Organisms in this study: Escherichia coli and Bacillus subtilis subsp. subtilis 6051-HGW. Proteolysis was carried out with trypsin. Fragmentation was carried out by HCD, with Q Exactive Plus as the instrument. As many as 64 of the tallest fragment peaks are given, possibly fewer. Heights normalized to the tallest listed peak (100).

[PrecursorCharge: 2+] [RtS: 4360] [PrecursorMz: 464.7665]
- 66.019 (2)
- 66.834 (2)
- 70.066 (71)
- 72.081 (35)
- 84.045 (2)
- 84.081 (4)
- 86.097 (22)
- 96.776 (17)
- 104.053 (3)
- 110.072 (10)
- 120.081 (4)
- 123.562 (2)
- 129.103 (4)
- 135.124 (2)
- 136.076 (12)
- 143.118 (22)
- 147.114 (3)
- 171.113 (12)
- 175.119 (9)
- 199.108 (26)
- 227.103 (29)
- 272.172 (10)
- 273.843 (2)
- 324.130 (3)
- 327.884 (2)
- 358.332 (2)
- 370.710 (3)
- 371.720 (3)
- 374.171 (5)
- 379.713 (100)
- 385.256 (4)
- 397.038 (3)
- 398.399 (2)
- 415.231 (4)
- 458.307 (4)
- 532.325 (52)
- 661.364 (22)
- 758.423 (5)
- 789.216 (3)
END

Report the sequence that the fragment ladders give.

Neutral precursor mass: 927.518 Da, from m/z 464.7665 at charge 2+.

The y series is read from the C-terminus and starts from water plus a proton (19.018):
y1 175.119: +156.101 = R
y2 272.172: +97.053 = P
y3 385.256: +113.084 = L/I
y4 532.325: +147.069 = F
y5 661.364: +129.039 = E
y6 758.423: +97.059 = P
Delta (MH+ - last y): 170.10 = perhaps A + V, or G + L/I (order unknown)

Combined: {170.10}PEFLPR. These steps give only the mass of each gap. Read L as L or I.

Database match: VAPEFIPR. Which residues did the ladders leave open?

Gap 170.10 -> VA (170.106)
Whole peptide: calculated 927.518 Da, measured 927.518.

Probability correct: 0.99
Peaks accounted for:
70.07,immonium P
72.08,immonium V
84.05,immonium E-H2O
86.10,immonium L/I
120.08,immonium F
143.12,a2
171.11,b2
175.12,y1
199.11,int PE-CO
227.10,int PE
272.17,y2
370.71,y6-H2O++
374.17,int PEF
379.71,y6++
385.26,y3
415.23,y7++
532.33,y4
661.36,y5
758.42,y6